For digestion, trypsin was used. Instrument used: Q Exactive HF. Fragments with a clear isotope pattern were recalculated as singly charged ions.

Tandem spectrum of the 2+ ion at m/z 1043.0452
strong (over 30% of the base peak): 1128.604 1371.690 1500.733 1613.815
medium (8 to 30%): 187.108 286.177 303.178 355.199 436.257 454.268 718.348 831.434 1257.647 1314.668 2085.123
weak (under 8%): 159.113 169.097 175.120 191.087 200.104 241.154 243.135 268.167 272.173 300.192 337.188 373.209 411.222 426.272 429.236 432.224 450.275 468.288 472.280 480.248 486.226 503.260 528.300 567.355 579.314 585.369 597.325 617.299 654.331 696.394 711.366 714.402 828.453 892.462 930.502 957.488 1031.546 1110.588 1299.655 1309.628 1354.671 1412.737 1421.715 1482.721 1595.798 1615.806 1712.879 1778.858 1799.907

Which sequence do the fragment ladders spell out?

The precursor m/z of 1043.0452 at charge 2+ translates to a neutral mass of 2084.076 Da.

y-ion ladder, read starting at the C-terminus, from H2O plus a proton (19.018):
y1 175.120: +156.102 = R
y? 303.178: +128.058 = a gap, perhaps Q, or A + G
y? 432.224: +129.046 = E
y? 503.260: +71.036 = A
y? 617.299: +114.039 = N
y? 718.348: +101.049 = T
y? 831.434: +113.086 = L/I
y? 930.502: +99.068 = V
y? 1031.546: +101.044 = T
y? 1128.604: +97.058 = P
y? 1257.647: +129.043 = E
y? 1314.668: +57.021 = G
y? 1371.690: +57.022 = G
y? 1500.733: +129.043 = E
y? 1613.815: +113.082 = L/I
y? 1712.879: +99.064 = V
y? 1799.907: +87.028 = S
From the last y ion to the whole peptide (MH+): 285.18 = a gap that this step does not resolve

Beginning at a proton (1.007), read the b ions from the N-terminus:
b2 187.108: +186.101 = a gap, perhaps S + V
b3 286.177: +99.069 = V
b4 373.209: +87.032 = S
b5 472.280: +99.071 = V
b7 714.402: +242.122 = a gap, perhaps E + L/I, or K + N
b? 828.453: +114.051 = a mass that would fit N, or G + G
b? 957.488: +129.035 = E

Result: [gap 186.101]VSVLEGGEPTVLTNAE[gap 128.058]R, incomplete where a mass is shown. Each L may be isoleucine.

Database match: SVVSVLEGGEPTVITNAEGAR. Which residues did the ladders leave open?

- SV: calculated 186.100, observed 186.101
- GA: calculated 128.059, observed 128.058
Total: 2084.075 Da calculated, 2084.076 Da from the precursor.

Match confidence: secure
Annotated peaks: y_11 at 1128.604 | y_14 at 1371.690 | y_15 at 1500.733 | y_16 at 1613.815 | b_4-H2O at 355.199 | y_13 at 1314.668 | b_5-H2O at 454.268 | b_2 at 187.108 | y_8 at 831.434 | y_7 at 718.348 | y_12 at 1257.647 | b_3 at 286.177 | y_3 at 303.178 | b_3-H2O at 268.167 | b_4 at 373.209 | y_1 at 175.120 | y_15-H2O at 1482.721 | y_17 at 1712.879 | a_2 at 159.113 | y_16-H2O at 1595.798 | y_11-H2O at 1110.588 | b_5 at 472.280 | y_9 at 930.502 | b_6-H2O at 567.355 | y_6 at 617.299 | b_10 at 957.488 | internal-LE at 243.135 | y_5 at 503.260 | y_10 at 1031.546 | y_18 at 1799.907 | y_14-NH3 at 1354.671 | b_7-H2O at 696.394 | internal-SVL at 300.192 | internal-SVLE at 429.236 | y_4 at 432.224 | b_2-H2O at 169.097 | b_9 at 828.453 | b_7 at 714.402